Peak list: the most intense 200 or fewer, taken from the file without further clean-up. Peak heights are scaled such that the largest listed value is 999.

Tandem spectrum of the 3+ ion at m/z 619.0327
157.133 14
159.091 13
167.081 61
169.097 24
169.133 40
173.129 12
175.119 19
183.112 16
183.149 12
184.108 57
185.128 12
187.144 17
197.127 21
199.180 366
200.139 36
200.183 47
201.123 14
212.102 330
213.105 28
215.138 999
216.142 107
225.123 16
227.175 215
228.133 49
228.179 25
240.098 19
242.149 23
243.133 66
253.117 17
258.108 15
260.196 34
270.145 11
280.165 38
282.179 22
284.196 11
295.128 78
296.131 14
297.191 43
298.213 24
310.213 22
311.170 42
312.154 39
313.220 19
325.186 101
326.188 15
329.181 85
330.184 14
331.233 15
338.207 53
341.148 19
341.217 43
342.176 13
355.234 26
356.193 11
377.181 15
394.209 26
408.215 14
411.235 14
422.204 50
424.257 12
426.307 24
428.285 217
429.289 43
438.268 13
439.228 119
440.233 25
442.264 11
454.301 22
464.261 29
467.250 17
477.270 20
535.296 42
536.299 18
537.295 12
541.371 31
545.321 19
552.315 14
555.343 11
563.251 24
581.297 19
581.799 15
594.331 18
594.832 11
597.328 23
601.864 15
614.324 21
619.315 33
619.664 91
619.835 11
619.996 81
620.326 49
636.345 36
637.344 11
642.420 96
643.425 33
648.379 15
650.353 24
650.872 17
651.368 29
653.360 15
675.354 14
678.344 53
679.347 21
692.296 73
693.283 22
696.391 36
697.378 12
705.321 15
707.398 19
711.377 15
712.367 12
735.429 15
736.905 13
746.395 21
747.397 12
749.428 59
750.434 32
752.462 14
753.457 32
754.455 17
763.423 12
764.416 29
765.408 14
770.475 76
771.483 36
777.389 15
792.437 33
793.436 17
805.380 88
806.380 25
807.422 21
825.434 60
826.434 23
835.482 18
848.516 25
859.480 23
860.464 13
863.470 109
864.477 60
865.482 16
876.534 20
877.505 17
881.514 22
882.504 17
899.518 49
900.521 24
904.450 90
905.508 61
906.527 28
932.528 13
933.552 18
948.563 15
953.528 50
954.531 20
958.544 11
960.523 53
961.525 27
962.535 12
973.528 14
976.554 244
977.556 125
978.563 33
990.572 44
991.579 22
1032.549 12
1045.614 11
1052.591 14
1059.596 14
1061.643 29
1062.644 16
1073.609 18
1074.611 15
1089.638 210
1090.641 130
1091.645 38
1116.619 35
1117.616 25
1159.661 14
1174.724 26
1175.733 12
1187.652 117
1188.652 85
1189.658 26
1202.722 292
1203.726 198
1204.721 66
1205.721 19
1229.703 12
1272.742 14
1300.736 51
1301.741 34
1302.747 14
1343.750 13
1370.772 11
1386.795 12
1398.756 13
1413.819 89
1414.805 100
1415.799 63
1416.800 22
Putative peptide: LLAGVTIAHGGVLPNINPV 0.99
Mods: none
Chemical formula: C85H143N23O23
Theoretical neutral mass: 1854.0727 Da
Error: +1.9 ppm
Matched intensity: 53%
Bonds covered: 15 of 18
Precursor neutral mass: 1854.076 Da
Termini: one end was not made by the enzyme
Explained peaks: 157.133 -> internal LA-28, 173.129 -> internal VT-28, 183.112 -> internal VT-18, 184.108 -> internal PN-28, 185.128 -> internal LA, 197.127 -> y2-18, 199.180 -> a2, 200.139 -> internal NI-28, 200.183 -> a2+i, 201.123 -> internal VT, 212.102 -> internal PN, 213.105 -> internal PN+i, 215.138 -> y2, 216.142 -> y2+i, 227.175 -> b2, 228.133 -> internal NI, 228.179 -> b2+i, 242.149 -> internal LAG, 298.213 -> b3, 310.213 -> internal VLP, 311.170 -> y3-18, 312.154 -> y3-17, 325.186 -> internal LPN, 326.188 -> internal LPN+i, 329.181 -> y3, 330.184 -> y3+i, 341.217 -> internal LAGV, 342.176 -> internal NIN, 355.234 -> b4, 424.257 -> y4-18, 426.307 -> a5, 438.268 -> internal LPNI, 439.228 -> internal PNIN, 440.233 -> internal PNIN+i, 442.264 -> y4, 454.301 -> b5, 545.321 -> b12^2, 594.331 -> y12^2, 594.832 -> y12^2+i, 601.864 -> b13^2, 650.872 -> y13^2, 653.360 -> y6, 876.534 -> b9, 905.508 -> y9-17, 933.552 -> b10, 990.572 -> b11, 991.579 -> b11+i, 1061.643 -> a12, 1062.644 -> a12+i, 1089.638 -> b12, 1090.641 -> b12+i, 1091.645 -> b12+2i, 1116.619 -> y11, 1117.616 -> y11+i, 1174.724 -> a13, 1175.733 -> a13+i, 1187.652 -> y12, 1188.652 -> y12+i, 1189.658 -> y12+2i, 1202.722 -> b13, 1203.726 -> b13+i, 1204.721 -> b13+2i, 1205.721 -> b13+3i, 1300.736 -> y13, 1301.741 -> y13+i, 1302.747 -> y13+2i, 1413.819 -> b15

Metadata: The origin of the sample is Nicotiana benthamiana. The sample: material: leaf; treatment: vehicle (DMSO). The digest was prepared with trypsin. MS/MS on Q Exactive, fragmentation by HCD.